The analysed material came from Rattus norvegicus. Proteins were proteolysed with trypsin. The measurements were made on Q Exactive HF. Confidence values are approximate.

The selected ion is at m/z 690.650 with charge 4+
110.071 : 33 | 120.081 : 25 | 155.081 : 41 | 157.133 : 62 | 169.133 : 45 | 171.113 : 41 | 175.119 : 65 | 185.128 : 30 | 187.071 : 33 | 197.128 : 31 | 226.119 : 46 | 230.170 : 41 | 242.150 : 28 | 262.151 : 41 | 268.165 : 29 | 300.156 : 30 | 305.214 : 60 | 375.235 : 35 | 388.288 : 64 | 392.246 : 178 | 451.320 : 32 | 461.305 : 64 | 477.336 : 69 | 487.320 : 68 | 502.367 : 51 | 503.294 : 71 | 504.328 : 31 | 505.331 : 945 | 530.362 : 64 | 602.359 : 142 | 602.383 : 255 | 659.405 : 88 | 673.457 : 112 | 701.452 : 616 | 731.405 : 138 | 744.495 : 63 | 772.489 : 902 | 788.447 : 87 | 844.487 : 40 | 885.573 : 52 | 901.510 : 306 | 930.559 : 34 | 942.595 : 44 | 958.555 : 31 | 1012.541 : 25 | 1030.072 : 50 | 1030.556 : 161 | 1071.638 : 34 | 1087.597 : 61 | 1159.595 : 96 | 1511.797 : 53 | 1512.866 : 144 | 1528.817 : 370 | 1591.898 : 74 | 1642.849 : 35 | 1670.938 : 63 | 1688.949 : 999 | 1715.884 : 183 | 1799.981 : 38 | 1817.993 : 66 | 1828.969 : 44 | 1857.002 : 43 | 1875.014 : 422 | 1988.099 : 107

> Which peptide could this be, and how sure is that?
#1 [+304.2071]-SLPVAIGEPK[+304.2071]EEGLEVQISR 99%

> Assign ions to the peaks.
175.119 is y1+, 262.151 is y2+, 375.235 is y3+, 503.294 is y4+, 602.359 is y5+, 731.405 is y6+, 844.487 is y7+, 901.510 is y8+, 1030.556 is y9+, 1159.595 is y10+, 1591.898 is y11+, 1688.949 is y12+, 1817.993 is y13+, 1875.014 is y14+, 1988.099 is y15+, 1030.072 is y16++, 392.246 is b1+, 505.331 is b2+, 602.383 is b3+, 701.452 is b4+, 772.489 is b5+, 885.573 is b6+, 942.595 is b7+, 1071.638 is b8+, 958.555 is b13++, 1012.541 is y9-H2O+, 1670.938 is y12-H2O+, 1799.981 is y13-H2O+, 1857.002 is y14-H2O+, 487.320 is b2-H2O+, 477.336 is a2+, 673.457 is a4+, 744.495 is a5+, 157.133 is internal AI-CO, 169.133 is internal PV-CO, 171.113 is internal VA, 185.128 is internal AI, 187.071 is internal GE, 197.128 is internal PV, 242.150 is internal QI, 268.165 is internal PVA, 300.156 is internal IGE, 502.367 is internal PK[+304.2071]-CO, 530.362 is internal PK[+304.2071], 659.405 is internal EPK[+304.2071], 788.447 is internal EPK[+304.2071]E, 305.214 is intact tag

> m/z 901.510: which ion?
The peak at m/z 901.510 belongs to y8+, i.e. the last 8 residues (GLEVQISR), charge 1+.

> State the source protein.
N-terminal EF-hand calcium-binding protein 2 (Necab2, F1LQY6), residues 238 to 257.

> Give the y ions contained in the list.
y1, y2, y3, y4, y5, y6, y7, y8, y9, y10, y11, y12, y13, y14, y15 and y16.